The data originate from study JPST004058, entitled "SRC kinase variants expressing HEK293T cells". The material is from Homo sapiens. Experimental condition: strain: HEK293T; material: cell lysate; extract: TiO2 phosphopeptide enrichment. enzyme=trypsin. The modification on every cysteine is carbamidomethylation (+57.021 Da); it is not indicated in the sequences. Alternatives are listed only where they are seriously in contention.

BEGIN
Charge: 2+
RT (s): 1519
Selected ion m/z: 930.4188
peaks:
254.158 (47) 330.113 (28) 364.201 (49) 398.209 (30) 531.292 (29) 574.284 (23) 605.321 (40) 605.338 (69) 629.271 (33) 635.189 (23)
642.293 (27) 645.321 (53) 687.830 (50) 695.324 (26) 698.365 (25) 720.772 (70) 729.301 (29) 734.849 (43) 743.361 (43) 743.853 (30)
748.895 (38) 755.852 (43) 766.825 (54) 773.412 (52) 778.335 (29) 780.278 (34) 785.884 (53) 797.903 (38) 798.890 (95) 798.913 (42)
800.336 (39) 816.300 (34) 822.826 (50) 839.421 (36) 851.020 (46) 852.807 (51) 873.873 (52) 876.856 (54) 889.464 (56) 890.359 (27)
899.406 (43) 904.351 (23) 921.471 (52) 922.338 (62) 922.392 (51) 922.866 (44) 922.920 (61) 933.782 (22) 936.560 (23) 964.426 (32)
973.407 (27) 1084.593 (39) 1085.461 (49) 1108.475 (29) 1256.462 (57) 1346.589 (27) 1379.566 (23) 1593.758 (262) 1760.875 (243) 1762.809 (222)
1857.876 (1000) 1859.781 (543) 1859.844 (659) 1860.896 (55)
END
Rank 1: VS[Phospho]PPPAPS[Phospho]PPKAPDTNK, probability 90%
Formula: C76H124N20O30P2 | Calculated monoisotopic mass: 1858.8267 Da | Intensity explained: 9% | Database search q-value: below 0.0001 | Taxon: Homo sapiens | Measured neutral mass: 1858.823 Da
Assignments: [(574.284, "y5"), (645.321, "y6"), (773.412, "y7"), (1593.758, "y15"), (629.271, "b6"), (800.336, "b15^2"), (531.292, "b6-H3PO4")]